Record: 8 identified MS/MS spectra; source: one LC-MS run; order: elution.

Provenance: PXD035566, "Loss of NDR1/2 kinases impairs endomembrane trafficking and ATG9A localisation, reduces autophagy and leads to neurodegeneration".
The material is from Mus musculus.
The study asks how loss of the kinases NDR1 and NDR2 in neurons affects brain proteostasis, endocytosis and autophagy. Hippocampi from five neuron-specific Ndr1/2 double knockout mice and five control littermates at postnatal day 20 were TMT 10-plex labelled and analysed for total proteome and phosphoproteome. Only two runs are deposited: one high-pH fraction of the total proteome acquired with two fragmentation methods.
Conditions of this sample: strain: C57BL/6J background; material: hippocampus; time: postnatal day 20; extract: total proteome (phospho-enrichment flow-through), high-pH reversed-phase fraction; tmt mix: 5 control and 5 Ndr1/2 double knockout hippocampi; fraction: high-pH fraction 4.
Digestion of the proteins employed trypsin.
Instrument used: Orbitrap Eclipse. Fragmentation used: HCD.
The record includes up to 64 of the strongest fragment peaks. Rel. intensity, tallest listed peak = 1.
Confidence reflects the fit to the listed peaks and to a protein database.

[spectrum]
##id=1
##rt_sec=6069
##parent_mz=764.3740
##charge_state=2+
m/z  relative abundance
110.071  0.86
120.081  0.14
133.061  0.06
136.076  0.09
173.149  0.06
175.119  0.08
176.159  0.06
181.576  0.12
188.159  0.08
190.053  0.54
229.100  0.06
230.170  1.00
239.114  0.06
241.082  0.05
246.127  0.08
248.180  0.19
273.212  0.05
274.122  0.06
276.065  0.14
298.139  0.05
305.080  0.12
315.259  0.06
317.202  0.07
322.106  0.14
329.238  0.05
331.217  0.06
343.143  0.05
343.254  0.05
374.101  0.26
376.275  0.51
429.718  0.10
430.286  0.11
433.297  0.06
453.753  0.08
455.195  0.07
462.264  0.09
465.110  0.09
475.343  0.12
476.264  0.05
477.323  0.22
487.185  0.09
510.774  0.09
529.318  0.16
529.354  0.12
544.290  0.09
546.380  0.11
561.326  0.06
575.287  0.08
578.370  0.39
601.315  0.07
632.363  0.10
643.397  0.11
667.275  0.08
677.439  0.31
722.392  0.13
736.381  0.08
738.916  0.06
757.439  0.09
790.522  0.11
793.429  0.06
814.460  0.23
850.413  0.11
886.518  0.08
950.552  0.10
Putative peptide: [+42.0106]-M[+15.9949]DC[+57.0215]LC[+57.0215]IVTTK[+229.1629] 0.99
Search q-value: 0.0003
Fragment assignments:
m/z 190.053: b1+
m/z 230.170: tag ion
m/z 241.082: b2-CH4SO+
m/z 305.080: b2+
m/z 376.275: y1+
m/z 465.110: b3+
m/z 477.323: y2+
m/z 578.370: y3+
m/z 677.439: y4+
m/z 790.522: y5+
m/z 950.552: y6+

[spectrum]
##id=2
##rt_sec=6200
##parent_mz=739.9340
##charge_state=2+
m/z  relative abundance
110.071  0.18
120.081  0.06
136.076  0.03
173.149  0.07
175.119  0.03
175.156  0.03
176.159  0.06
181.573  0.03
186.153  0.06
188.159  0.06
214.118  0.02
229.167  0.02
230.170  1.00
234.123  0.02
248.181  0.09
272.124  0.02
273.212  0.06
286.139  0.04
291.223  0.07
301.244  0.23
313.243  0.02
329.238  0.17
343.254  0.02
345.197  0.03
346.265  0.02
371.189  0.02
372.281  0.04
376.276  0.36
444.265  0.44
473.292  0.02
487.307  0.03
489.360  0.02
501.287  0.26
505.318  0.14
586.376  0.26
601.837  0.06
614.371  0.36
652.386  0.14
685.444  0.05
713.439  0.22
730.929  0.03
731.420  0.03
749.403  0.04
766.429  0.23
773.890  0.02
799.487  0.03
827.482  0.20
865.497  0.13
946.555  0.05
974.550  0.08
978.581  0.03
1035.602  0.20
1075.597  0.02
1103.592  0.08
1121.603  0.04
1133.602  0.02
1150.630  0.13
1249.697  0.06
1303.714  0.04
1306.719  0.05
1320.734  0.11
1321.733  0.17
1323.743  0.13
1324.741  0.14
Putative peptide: [+229.1629]-VDGLVNFEK[+229.1629] 0.99
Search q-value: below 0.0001
Fragment assignments:
m/z 120.081: immonium F
m/z 214.118: internal VN
m/z 230.170: tag ion
m/z 286.139: internal DGL
m/z 301.244: a1+
m/z 329.238: b1+
m/z 376.276: y1+
m/z 444.265: b2+
m/z 473.292: a3+
m/z 487.307: y2-H2O+
m/z 501.287: b3+
m/z 505.318: y2+
m/z 586.376: a4+
m/z 614.371: b4+
m/z 652.386: y3+
m/z 685.444: a5+
m/z 713.439: b5+
m/z 730.929: precursor-H2O++
m/z 731.420: precursor-NH3++
m/z 749.403: y4-NH3+
m/z 766.429: y4+
m/z 799.487: a6+
m/z 827.482: b6+
m/z 865.497: y5+
m/z 946.555: a7+
m/z 974.550: b7+
m/z 978.581: y6+
m/z 1035.602: y7+
m/z 1075.597: a8+
m/z 1103.592: b8+
m/z 1133.602: y8-NH3+
m/z 1150.630: y8+

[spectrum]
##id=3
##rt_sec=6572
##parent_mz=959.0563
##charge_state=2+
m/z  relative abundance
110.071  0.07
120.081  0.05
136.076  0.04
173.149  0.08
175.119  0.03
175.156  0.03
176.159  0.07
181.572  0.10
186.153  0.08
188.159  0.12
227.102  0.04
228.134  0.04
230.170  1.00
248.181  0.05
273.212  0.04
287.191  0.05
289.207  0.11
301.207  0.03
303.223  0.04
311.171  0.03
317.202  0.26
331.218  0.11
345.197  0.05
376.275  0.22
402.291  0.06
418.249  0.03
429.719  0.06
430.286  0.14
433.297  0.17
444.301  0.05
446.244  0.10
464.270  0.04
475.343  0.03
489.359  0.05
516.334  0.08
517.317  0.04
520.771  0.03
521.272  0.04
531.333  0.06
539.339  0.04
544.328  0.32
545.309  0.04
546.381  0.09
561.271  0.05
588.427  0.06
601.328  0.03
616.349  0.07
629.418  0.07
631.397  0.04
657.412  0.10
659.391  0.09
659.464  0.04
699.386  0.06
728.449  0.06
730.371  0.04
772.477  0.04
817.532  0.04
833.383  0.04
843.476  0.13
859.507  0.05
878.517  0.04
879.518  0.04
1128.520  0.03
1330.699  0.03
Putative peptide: [+229.1629]-SLNIADQEGTLLGK[+229.1629] 0.99
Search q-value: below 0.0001
Fragment assignments:
m/z 230.170: tag ion
m/z 289.207: a1+
m/z 317.202: b1+
m/z 376.275: y1+
m/z 402.291: a2+
m/z 430.286: b2+
m/z 433.297: y2+
m/z 516.334: a3+
m/z 544.328: b3+
m/z 546.381: y3+
m/z 629.418: a4+
m/z 657.412: b4+
m/z 659.464: y4+
m/z 728.449: b5+
m/z 817.532: y6+
m/z 843.476: b6+

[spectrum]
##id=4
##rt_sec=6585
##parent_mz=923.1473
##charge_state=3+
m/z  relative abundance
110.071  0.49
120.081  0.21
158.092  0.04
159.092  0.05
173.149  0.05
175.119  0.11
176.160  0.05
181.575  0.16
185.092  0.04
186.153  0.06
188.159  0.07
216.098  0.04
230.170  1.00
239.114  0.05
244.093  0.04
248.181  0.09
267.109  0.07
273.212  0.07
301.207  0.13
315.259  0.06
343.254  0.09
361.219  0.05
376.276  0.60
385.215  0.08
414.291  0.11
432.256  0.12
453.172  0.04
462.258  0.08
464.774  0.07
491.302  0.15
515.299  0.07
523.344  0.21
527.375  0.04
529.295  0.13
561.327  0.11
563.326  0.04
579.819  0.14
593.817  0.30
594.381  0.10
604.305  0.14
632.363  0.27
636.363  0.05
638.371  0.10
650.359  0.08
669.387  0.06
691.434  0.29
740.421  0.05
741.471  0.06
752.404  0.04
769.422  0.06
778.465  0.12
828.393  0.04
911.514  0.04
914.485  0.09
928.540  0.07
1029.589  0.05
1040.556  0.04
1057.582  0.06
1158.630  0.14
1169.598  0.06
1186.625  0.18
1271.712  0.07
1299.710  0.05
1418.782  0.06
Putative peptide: [+229.1629]-ARQTLEEELFGNNEESPAFK[+229.1629] 0.99
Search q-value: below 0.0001
Fragment assignments:
m/z 120.081: immonium F
m/z 230.170: tag ion
m/z 273.212: a1+
m/z 301.207: b1+
m/z 376.276: y1+
m/z 464.774: b6++
m/z 523.344: y2+
m/z 529.295: b7++
m/z 593.817: b8++
m/z 594.381: y3+
m/z 650.359: b9++
m/z 669.387: b4-NH3+
m/z 691.434: y4+
m/z 752.404: b11++
m/z 778.465: y5+
m/z 911.514: b6-NH3+
m/z 928.540: b6+
m/z 1029.589: a7+
m/z 1040.556: b7-NH3+
m/z 1057.582: b7+
m/z 1158.630: a8+
m/z 1169.598: b8-NH3+
m/z 1186.625: b8+
m/z 1271.712: a9+
m/z 1299.710: b9+
Likely co-fragmented peptide: [+229.1629]-MTVAHMWFDNQIHEADTTEDQSGATFDK[+229.1629]/4 at m/z 921.68, with b2+ 462.258, y2+ 491.302, b3+ 561.327, b4+ 632.363, y3+ 638.371, b5+ 769.422

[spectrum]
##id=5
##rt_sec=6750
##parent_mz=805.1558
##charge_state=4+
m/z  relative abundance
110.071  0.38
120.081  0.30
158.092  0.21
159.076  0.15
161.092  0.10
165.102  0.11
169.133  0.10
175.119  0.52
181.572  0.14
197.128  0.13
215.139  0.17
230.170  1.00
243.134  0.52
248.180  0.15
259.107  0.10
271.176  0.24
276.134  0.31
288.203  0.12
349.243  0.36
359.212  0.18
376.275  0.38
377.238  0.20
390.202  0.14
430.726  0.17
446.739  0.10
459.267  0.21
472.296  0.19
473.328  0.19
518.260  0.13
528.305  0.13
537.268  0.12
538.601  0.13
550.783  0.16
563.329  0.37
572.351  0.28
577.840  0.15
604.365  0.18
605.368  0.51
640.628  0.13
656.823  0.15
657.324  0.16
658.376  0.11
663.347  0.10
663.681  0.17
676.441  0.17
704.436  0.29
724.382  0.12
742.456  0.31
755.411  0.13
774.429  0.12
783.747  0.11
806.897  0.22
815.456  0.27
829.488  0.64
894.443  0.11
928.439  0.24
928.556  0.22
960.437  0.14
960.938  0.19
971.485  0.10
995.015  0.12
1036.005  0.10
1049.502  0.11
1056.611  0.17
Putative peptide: [+229.1629]-RVTNDARENEM[+15.9949]DENLEQVSGIIGNLR 0.90
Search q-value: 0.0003
Fragment assignments:
m/z 158.092: y1-NH3+
m/z 175.119: y1+
m/z 230.170: tag ion
m/z 271.176: y2-NH3+
m/z 288.203: y2+
m/z 459.267: y4+
m/z 572.351: y5+
m/z 640.628: b14+++
m/z 742.456: y7+
m/z 815.456: b5+
m/z 829.488: y8+
m/z 928.556: y9+
m/z 960.437: b14++
m/z 960.938: b14++ iso1
m/z 1056.611: y10+

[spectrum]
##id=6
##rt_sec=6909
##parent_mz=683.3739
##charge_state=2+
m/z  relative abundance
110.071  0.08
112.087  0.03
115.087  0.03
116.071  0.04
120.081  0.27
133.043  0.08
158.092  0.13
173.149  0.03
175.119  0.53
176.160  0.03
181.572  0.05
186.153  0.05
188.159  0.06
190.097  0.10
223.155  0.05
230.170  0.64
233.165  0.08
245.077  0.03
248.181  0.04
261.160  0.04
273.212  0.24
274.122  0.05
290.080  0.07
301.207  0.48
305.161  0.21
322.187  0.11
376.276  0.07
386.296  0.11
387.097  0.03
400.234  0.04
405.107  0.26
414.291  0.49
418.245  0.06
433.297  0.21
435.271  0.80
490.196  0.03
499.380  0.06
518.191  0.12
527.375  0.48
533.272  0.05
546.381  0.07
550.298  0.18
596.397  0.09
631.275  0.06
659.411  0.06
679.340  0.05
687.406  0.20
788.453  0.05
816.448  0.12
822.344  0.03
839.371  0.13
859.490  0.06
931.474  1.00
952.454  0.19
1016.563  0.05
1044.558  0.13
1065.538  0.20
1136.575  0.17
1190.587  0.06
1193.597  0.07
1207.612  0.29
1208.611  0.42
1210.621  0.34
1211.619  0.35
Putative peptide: [+229.1629]-ALLC[+57.0215]EDLFR 0.99
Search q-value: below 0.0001
Fragment assignments:
m/z 112.087: immonium R-NH3
m/z 120.081: immonium F
m/z 133.043: immonium C(cam)
m/z 158.092: y1-NH3+
m/z 175.119: y1+
m/z 230.170: tag ion
m/z 233.165: internal LF-CO
m/z 245.077: internal ED
m/z 261.160: internal LF
m/z 273.212: a1+
m/z 274.122: internal LC[+57.0215]
m/z 290.080: internal C[+57.0215]E
m/z 301.207: b1+
m/z 305.161: y2-NH3+
m/z 322.187: y2+
m/z 386.296: a2+
m/z 387.097: internal C[+57.0215]ED-H2O
m/z 405.107: internal C[+57.0215]ED
m/z 414.291: b2+
m/z 418.245: y3-NH3+
m/z 435.271: y3+
m/z 499.380: a3+
m/z 518.191: internal LC[+57.0215]ED
m/z 527.375: b3+
m/z 533.272: y8++
m/z 550.298: y4+
m/z 659.411: a4+
m/z 679.340: y5+
m/z 687.406: b4+
m/z 788.453: a5+
m/z 816.448: b5+
m/z 822.344: y6-NH3+
m/z 839.371: y6+
m/z 931.474: b6+
m/z 952.454: y7+
m/z 1016.563: a7+
m/z 1044.558: b7+
m/z 1065.538: y8+

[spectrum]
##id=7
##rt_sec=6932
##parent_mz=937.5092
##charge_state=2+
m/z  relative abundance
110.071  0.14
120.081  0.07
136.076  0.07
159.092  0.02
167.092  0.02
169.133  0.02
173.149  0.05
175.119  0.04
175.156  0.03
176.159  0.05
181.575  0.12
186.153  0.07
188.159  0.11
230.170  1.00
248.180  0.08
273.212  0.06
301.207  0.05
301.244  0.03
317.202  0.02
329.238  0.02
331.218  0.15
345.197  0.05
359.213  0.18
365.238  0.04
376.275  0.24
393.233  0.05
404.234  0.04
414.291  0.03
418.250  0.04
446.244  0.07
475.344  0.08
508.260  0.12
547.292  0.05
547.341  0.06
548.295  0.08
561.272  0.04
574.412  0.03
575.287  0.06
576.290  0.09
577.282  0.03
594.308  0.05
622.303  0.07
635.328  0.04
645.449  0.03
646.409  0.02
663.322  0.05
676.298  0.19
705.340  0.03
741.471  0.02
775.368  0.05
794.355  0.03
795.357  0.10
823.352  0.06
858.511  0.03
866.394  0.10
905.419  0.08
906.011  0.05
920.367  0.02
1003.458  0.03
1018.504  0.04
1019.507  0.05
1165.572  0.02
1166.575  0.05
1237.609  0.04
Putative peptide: [+229.1629]-YDNM[+15.9949]AELFAVVK[+229.1629] 0.99
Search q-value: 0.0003
Fragment assignments:
m/z 120.081: immonium F
m/z 136.076: immonium Y
m/z 230.170: tag ion
m/z 365.238: a1+
m/z 376.275: y1+
m/z 393.233: b1+
m/z 475.344: y2+
m/z 508.260: b2+
m/z 574.412: y3+
m/z 594.308: a3+
m/z 622.303: b3+
m/z 645.449: y4+
m/z 705.340: b4-CH4SO+
m/z 823.352: b5-NH3+
m/z 905.419: b6-CH4SO+
m/z 1018.504: b7-CH4SO+
m/z 1019.507: b7-CH4SO+ iso1
m/z 1165.572: b8-CH4SO+

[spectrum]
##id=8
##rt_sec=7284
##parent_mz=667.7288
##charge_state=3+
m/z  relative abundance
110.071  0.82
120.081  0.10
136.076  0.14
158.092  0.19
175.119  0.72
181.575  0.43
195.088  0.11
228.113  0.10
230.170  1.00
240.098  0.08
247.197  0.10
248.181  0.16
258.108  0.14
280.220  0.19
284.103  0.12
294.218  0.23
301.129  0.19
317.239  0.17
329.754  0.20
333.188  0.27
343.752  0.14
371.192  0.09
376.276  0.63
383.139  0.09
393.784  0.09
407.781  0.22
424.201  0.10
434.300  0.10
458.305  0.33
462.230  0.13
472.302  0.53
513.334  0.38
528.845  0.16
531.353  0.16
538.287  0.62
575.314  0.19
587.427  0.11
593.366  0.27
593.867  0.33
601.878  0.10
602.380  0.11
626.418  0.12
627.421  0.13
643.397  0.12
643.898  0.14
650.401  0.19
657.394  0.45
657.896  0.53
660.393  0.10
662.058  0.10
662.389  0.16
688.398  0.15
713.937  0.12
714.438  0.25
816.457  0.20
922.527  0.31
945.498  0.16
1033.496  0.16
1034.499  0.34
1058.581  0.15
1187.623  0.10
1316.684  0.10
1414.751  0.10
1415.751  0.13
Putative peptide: [+229.1629]-K[+229.1629]VQELEQLIESAR 0.99
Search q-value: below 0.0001
Fragment assignments:
m/z 158.092: y1-NH3+
m/z 175.119: y1+
m/z 230.170: tag ion
m/z 294.218: b1++
m/z 333.188: y3+
m/z 343.752: b2++
m/z 371.192: internal QEL
m/z 407.781: b3++
m/z 462.230: y4+
m/z 472.302: b4++
m/z 528.845: b5++
m/z 575.314: y5+
m/z 587.427: b1+
m/z 593.366: b6++
m/z 593.867: b6++ iso1
m/z 657.394: b7++
m/z 657.896: b7++ iso1
m/z 662.058: precursor-NH3+++
m/z 662.389: precursor-NH3+++ iso1
m/z 688.398: y6+
m/z 713.937: b8++
m/z 816.457: y7+
m/z 945.498: y8+
m/z 1058.581: y9+
m/z 1187.623: y10+
m/z 1414.751: y12+
m/z 1415.751: y12+ iso1